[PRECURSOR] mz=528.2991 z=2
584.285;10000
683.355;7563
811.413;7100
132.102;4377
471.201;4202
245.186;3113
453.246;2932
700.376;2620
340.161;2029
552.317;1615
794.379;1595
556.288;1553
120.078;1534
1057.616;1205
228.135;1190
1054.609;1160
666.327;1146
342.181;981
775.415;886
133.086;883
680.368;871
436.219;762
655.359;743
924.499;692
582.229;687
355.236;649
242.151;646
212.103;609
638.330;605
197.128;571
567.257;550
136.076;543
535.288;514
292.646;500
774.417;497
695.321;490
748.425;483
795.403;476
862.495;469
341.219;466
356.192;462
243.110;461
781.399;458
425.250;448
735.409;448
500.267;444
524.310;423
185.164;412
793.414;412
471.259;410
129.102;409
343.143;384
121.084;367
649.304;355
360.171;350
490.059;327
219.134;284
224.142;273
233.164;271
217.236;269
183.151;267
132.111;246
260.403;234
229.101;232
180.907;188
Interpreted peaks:
- y1 +L, 132.102
- y2 +I, 245.186
- b2 +MP, 229.101
- b3 +N, 343.143
- b4 +Q, 471.201
- b5 +I, 584.285
- b6 +V, 683.355
- b7 +Q, 811.413
- b8 +I, 924.499
- y3-H2O, 355.236
- b5-NH3, 567.257
- b6-NH3, 666.327
- b7-NH3, 794.379
- a5, 556.288
- a6, 655.359
- internal PN, 212.103
- internal VQ, 228.135
- internal QI, 242.151
- internal NQ, 243.110
- internal PNQ, 340.161
- internal QIV, 341.219
- internal NQI, 356.192
- internal PNQI, 453.246
- internal PNQIV, 552.317
- internal PNQIVQ, 680.368
Top hit: MPNQIVQIL (confidence 98%)
Chemical formula: C47H82N12O13S | Calculated mass: 1054.5845 Da | Precursor error: -0.8 ppm | Matched intensity: 70% | Cleavages seen: 7 of 8 | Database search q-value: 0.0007 | Protein's organism: Homo sapiens | Precursor neutral mass: 1054.584 Da | Order not shown by the fragments: M1-P2

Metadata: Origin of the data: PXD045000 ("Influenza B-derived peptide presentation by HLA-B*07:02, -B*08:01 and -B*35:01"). The sample derives from Homo sapiens. The sample: strain: C1R.B*07:02; material: B-lymphoblastoid cells; genotype: transfected with HLA-B*07:02; treatment: uninfected; extract: HLA class I peptides immunopurified with W6/32 antibody; fraction: pool 7. These are peptides measured without any protease digest. What were the spectra measured on? Q Exactive.